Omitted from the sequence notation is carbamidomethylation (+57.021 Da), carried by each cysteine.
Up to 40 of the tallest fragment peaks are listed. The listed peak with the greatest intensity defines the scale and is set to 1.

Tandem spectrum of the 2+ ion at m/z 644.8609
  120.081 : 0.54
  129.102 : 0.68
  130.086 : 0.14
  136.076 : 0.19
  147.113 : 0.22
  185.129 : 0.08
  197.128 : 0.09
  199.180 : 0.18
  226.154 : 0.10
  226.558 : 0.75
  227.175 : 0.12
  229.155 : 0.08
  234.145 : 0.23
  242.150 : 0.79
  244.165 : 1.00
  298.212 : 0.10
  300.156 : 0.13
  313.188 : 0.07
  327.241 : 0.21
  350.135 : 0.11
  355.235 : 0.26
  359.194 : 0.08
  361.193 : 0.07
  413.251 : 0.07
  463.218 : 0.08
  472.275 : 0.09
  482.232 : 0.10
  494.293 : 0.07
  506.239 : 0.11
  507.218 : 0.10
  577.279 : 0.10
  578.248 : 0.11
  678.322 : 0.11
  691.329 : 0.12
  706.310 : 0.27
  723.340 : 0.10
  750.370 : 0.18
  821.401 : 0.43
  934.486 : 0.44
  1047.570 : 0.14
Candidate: AGIIIAYDLDPK (moderate) or AGLIIAYDLDPK (very low)
Neutral mass: 1287.707 Da
Ion assignments under the best match:
244.165  y2
242.150  b3
129.102  y1-H2O
934.486  y8
821.401  y7
355.235  b4
147.113  y1
327.241  a4
136.076  Y immonium
199.180  int(II-CO)
750.370  y6
130.086  y1-NH3
1047.570  y9
227.175  int(II)
350.135  int(AYD)
298.212  int(IIA)
226.154  y2-H2O
472.275  y4
359.194  y3
185.129  int(IA)
463.218  int(IAYD)

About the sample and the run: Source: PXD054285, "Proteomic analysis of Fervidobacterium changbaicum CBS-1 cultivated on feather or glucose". Source species: Fervidobacterium changbaicum. Comparative shotgun proteomics of the thermophilic bacterium Fervidobacterium changbaicum CBS-1 grown anaerobically on chicken feather or glucose as sole carbon source. Cellular proteome and exoproteome were analysed to find enzymes involved in feather keratin degradation. Recorded for this sample: strain: CBS-1; genome: CP026721. Peptides were produced with trypsin as the protease. What were the spectra measured on? Orbitrap Exploris 480.